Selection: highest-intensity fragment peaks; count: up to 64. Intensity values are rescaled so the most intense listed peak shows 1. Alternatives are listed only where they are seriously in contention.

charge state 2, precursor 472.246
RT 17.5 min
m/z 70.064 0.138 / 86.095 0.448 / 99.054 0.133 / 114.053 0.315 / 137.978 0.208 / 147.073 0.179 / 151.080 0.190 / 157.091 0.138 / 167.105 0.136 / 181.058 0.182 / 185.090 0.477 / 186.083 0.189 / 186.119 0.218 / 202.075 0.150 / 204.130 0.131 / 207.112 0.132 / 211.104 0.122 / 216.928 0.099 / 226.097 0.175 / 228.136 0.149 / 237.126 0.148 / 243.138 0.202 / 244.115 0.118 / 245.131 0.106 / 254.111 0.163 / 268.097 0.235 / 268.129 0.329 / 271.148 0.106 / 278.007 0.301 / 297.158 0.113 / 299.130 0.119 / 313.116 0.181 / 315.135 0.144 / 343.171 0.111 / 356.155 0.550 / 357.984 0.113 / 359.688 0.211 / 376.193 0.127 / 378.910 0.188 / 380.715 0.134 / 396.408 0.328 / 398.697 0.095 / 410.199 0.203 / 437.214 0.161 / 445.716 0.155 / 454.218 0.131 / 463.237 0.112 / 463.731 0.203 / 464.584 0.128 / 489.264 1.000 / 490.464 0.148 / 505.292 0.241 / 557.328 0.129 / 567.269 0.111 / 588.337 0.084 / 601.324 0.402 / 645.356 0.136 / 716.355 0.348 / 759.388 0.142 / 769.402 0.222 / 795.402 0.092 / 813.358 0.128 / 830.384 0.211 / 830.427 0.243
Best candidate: (+42.01)-AANGVPSTGK (confidence 0.99)
Modified residues: acetylation on the N-terminus; Elemental formula: C39H66N12O15; Order taken from the database: P6-T8, G9-K10
Annotated peaks:
  70.064 Imm-P
  114.053 b1
  185.090 b2
  204.130 y2
  245.131 y5(2+)
  299.130 b3
  356.155 b4
  437.214 b5-H2O
  463.237 parent-H2O(2+)
  463.731 parent-NH3(2+)
  489.264 y5
  588.337 y6
  645.356 y7
  759.388 y8
  830.427 y9

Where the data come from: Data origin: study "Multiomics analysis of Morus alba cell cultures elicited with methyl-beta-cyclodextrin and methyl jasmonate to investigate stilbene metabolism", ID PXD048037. This one is from Morus alba. Experimental condition: material: suspension culture cells; extract: total protein, phenol extraction, tryptic digest; treatment: control (unelicited); time: 72 h. Digest: trypsin. Spectra were acquired by CID fragmentation; the instrument was 6550 iFunnel Q-TOF LC/MS.